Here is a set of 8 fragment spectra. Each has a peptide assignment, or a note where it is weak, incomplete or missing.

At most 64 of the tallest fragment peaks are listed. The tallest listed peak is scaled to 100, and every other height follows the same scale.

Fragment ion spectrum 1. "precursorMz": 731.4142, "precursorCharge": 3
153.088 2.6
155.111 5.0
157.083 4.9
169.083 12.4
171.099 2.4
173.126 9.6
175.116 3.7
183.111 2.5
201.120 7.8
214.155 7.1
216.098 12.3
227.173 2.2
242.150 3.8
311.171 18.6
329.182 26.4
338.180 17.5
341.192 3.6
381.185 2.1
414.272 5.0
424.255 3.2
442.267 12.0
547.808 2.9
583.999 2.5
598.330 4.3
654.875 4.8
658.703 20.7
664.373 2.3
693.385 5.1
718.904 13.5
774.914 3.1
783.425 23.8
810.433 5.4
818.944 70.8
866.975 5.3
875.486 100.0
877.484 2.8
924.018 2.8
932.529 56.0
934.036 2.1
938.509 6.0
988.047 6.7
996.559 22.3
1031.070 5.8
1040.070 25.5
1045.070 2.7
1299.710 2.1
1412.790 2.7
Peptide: LSQILAEQLTRPVKFEYR via the M+1 peak, probability 99%
Intensity explained: 66% | Order not fixed by the main ion series: P12-E16
Annotated peaks: 173.126 (a2); 175.116 (y1); 183.111 (b2-H2O); 214.155 (int. QI-CO); 216.098 (int. SQ); 227.173 (int. IL); 242.150 (int. QI); 311.171 (b3-H2O); 329.182 (b3); 338.180 (y2); 414.272 (a4); 424.255 (b4-H2O); 442.267 (b4); 547.808 (y8^2+); 598.330 (y9^2+); 654.875 (y10^2+); 664.373 (y16^3+); 693.385 (y17^3+); 718.904 (y11^2+); 774.914 (y12-NH3^2+); 783.425 (y12^2+); 810.433 (y13-NH3^2+); 818.944 (y13^2+); 866.975 (y14-NH3^2+); 875.486 (y14^2+); 938.509 (y7)

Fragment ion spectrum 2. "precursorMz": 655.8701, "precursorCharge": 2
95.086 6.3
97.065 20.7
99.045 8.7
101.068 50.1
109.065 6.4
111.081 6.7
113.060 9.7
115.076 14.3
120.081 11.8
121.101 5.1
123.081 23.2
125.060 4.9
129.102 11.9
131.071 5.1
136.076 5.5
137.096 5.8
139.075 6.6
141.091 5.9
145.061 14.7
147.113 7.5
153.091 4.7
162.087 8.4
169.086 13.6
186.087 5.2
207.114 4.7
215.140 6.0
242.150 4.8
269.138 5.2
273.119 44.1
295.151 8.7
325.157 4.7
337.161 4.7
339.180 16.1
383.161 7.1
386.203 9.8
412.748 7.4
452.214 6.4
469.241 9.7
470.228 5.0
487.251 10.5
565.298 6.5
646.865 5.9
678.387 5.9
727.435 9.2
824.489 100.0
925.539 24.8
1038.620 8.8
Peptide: SGQLTPPQ[Deamidated]IQLK, probability 55%; or SGQLTPPQIQ[Deamidated]LK, probability 40%
Annotated peaks, assuming the first: 129.102 (y1-H2O); 145.061 (b2); 147.113 (y1); 186.087 (int. GQ); 215.140 (int. LT); 242.150 (int. QL); 273.119 (b3); 386.203 (b4); 412.748 (y7^2+); 469.241 (b5-H2O); 470.228 (b5-NH3); 487.251 (b5); 565.298 (int. PPQ[Deamidated]IQ); 646.865 (precursor-H2O^2+); 678.387 (int. PPQ[Deamidated]IQL); 727.435 (y6); 824.489 (y7); 925.539 (y8); 1038.620 (y9)

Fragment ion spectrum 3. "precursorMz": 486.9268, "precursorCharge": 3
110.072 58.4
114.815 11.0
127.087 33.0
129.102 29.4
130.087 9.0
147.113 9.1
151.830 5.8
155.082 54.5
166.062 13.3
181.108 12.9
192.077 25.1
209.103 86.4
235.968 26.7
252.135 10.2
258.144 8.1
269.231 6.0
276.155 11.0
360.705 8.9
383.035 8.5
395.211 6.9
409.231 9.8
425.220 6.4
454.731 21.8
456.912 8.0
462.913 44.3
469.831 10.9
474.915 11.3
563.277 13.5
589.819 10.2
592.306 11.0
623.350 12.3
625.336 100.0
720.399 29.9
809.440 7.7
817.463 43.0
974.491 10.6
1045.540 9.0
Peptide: AHAGIRENPVHEK via the M+1 peak, probability 99%
Intensity explained: 50% | Order not fixed by the main ion series: G4-N8, P9-H11
Annotated peaks: 110.072 (H immonium); 129.102 (y1-H2O); 130.087 (y1-NH3); 147.113 (y1); 181.108 (a2); 209.103 (b2); 258.144 (y2-H2O); 276.155 (y2); 425.220 (b8^2+); 462.913 (y12^3+); 589.819 (y10^2+); 592.306 (y5-NH3); 625.336 (y11^2+)

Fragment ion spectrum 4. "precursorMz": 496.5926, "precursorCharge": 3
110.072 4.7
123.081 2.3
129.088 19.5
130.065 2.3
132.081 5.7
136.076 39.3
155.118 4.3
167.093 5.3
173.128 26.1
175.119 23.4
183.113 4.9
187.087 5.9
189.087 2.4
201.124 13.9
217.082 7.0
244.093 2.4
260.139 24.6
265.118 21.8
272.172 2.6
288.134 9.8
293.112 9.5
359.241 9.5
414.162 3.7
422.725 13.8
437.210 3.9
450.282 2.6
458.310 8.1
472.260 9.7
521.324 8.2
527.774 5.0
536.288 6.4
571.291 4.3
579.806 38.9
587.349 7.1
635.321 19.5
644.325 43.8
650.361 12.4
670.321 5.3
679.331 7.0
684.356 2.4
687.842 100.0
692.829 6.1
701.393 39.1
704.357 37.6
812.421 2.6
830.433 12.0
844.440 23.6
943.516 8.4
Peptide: LSESQVH[Carbamidomethyl]EAFKR, probability 90%
Intensity explained: 57% | Protein: Serine protease inhibitor A6 (serpina6, Q00387) | Order not fixed by the main ion series: F10-K11
Annotated peaks: 110.072 (H immonium); 173.128 (a2); 175.119 (y1); 183.113 (b2-H2O); 189.087 (int. SE-CO); 201.124 (b2); 217.082 (int. SE); 422.725 (y6^2+); 450.282 (y3); 472.260 (y7^2+); 521.324 (y4); 527.774 (y8-NH3^2+); 536.288 (y8^2+); 571.291 (y9-NH3^2+); 579.806 (y9^2+); 635.321 (y10-H2O^2+); 644.325 (b6); 650.361 (y5); 679.331 (y11-NH3^2+); 687.842 (y11^2+); 844.440 (y6); 943.516 (y7)

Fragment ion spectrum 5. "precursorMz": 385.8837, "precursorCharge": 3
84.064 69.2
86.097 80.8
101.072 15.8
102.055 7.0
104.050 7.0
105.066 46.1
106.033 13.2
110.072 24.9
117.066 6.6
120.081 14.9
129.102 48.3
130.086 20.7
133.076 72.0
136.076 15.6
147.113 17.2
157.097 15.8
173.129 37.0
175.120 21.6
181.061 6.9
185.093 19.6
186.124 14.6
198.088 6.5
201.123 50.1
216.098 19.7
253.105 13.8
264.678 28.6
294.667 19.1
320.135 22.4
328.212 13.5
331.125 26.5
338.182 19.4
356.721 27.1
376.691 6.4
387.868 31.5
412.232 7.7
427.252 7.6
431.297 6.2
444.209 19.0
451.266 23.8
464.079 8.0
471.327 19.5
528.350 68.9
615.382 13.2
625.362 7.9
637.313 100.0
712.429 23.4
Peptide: SQDLPSPVK[Carbamidomethyl]K, probability 75%
Annotated peaks: 86.097 (L/I immonium); 101.072 (Q immonium); 129.102 (y1-H2O); 130.086 (y1-NH3); 147.113 (y1); 198.088 (b2-H2O); 216.098 (b2); 264.678 (y4^2+); 331.125 (b3); 356.721 (y6^2+); 431.297 (y3); 444.209 (b4); 528.350 (y4); 615.382 (y5); 712.429 (y6)

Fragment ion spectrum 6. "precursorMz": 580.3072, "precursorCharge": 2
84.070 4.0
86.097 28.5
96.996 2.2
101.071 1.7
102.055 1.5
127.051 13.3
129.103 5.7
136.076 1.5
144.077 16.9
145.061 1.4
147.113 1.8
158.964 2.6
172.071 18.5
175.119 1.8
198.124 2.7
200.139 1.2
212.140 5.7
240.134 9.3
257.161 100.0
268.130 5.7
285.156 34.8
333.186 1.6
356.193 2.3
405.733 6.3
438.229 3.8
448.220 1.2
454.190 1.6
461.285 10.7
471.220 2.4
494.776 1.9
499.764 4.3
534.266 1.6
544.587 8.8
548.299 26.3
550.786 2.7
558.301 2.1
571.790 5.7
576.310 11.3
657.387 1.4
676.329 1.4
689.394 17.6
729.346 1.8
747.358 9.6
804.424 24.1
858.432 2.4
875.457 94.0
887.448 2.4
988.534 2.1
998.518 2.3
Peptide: [Carbamidomethyl]-NIADLDSARK, probability 60%
Annotated peaks: 86.097 (L/I immonium); 129.103 (y1-H2O); 144.077 (a1); 147.113 (y1); 172.071 (b1); 257.161 (a2); 268.130 (b2-NH3); 285.156 (b2); 356.193 (b3); 438.229 (y8^2+); 454.190 (b4-NH3); 461.285 (y4); 471.220 (b4); 494.776 (y9^2+); 558.301 (y5-H2O); 571.790 (precursor-NH3^2+); 576.310 (y5); 689.394 (y6); 804.424 (y7); 858.432 (y8-NH3); 875.457 (y8); 988.534 (y9)

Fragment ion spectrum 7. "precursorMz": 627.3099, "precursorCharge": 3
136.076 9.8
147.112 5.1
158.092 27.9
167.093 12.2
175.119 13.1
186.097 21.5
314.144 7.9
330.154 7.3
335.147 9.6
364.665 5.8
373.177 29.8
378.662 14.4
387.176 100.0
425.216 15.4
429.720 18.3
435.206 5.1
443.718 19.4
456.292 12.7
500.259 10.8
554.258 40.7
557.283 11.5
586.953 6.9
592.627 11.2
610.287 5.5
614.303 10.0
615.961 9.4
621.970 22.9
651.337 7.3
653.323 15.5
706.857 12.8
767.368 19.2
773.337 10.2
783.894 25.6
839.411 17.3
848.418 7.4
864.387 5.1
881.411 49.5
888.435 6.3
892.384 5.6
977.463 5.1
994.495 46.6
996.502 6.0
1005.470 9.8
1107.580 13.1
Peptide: NAQHQH[Carbamidomethyl]ILNNVESYR, probability 65%; or NAQH[Carbamidomethyl]QHILNNVESYR, probability 10%
Annotated peaks, assuming the first: 136.076 (Y immonium); 158.092 (a2); 175.119 (y1); 314.144 (b3); 378.662 (b6-NH3^2+); 387.176 (b6^2+); 425.216 (y3); 435.206 (b7-NH3^2+); 443.718 (b7^2+); 500.259 (b8^2+); 554.258 (y4); 557.283 (b9^2+); 614.303 (b10^2+); 651.337 (y10^2+); 653.323 (y5); 706.857 (y11-NH3^2+); 767.368 (y6); 773.337 (b6); 783.894 (y12^2+); 839.411 (y13-NH3^2+); 864.387 (y7-NH3); 881.411 (y7); 977.463 (y8-NH3); 994.495 (y8); 1107.580 (y9)

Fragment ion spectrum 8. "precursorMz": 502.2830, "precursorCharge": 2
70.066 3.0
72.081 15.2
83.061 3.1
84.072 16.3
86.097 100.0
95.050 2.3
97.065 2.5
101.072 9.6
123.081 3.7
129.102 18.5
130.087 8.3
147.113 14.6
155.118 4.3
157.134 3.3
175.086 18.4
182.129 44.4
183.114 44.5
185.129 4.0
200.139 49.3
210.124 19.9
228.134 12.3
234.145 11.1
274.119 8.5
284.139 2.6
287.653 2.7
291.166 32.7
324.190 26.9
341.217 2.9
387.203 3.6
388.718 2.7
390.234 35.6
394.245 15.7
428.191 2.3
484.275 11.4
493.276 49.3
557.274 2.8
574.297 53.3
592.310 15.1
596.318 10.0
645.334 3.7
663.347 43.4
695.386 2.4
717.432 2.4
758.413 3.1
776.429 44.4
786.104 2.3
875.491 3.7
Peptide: QVLAW[Oxidation]VGSK, probability 90%
Intensity explained: 79% | Order not fixed by the main ion series: none
Annotated peaks: 72.081 (V immonium); 86.097 (L/I immonium); 101.072 (a1); 129.102 (y1-H2O); 130.087 (y1-NH3); 147.113 (y1); 157.134 (int. LA-CO); 185.129 (int. LA); 200.139 (a2); 210.124 (b2-H2O); 228.134 (b2); 234.145 (y2); 274.119 (int. AW[Oxidation]); 287.653 (y5-H2O^2+); 291.166 (y3); 324.190 (b3-NH3); 341.217 (b3); 387.203 (int. LAW[Oxidation]); 388.718 (y7^2+); 390.234 (y4); 394.245 (b4-H2O); 493.276 (precursor-H2O^2+); 574.297 (y5-H2O); 592.310 (y5); 596.318 (b5-H2O); 645.334 (y6-H2O); 663.347 (y6); 695.386 (b6-H2O); 758.413 (y7-H2O); 776.429 (y7); 875.491 (y8)

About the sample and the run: Source organism: Xenopus laevis. Proteins were cut into peptides with trypsin. Instrument used: Q Exactive.